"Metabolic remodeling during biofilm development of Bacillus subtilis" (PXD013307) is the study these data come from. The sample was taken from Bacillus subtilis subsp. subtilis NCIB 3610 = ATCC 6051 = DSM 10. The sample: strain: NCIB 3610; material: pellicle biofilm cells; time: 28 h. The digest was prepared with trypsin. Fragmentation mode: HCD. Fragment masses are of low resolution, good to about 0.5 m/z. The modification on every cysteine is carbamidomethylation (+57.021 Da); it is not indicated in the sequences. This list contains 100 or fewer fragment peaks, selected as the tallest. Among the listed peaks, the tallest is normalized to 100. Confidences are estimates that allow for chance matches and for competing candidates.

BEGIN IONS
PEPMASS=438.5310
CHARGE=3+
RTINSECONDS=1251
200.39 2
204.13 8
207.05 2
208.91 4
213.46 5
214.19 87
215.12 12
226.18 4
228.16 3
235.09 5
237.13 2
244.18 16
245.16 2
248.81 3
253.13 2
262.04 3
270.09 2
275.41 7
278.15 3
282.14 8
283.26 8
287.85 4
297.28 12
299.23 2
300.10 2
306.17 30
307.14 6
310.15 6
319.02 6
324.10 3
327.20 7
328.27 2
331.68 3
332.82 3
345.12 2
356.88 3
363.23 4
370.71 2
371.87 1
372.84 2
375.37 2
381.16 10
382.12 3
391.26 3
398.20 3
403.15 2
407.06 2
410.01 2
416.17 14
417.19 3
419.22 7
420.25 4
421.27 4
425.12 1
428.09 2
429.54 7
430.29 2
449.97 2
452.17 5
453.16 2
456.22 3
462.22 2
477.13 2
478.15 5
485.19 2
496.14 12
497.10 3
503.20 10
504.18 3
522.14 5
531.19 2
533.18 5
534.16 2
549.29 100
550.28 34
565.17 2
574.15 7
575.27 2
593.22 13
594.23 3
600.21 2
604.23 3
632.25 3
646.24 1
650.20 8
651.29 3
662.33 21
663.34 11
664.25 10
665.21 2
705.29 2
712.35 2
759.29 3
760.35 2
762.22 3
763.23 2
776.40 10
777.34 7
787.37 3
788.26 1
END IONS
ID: ADHGDPAFSPDGK
Match confidence: almost certain, 99%
Close rivals: -
Elemental formula: C56H80N16O21
Monoisotopic mass: 1312.5684 Da
Error: +2.1 ppm
Backbone bonds with an ion: 8 of 12
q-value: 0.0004
Residues whose order the peaks leave open: A1-H3, P10-D11, G12-K13
Peak labels: 306.17 is b3-H2O, 416.17 is y4, 593.22 is b6, 297.28 is b6++, 496.14 is b5, 503.20 is y5, 381.16 is b4, 650.20 is y6, 204.13 is y2, 478.15 is b5-H2O, 594.23 is b6 13C, 417.19 is y4 13C, 324.10 is b3, 497.10 is b5 13C, 504.18 is y5 13C, 382.12 is b4 13C, 651.29 is y6 13C, 485.19 is y5-H2O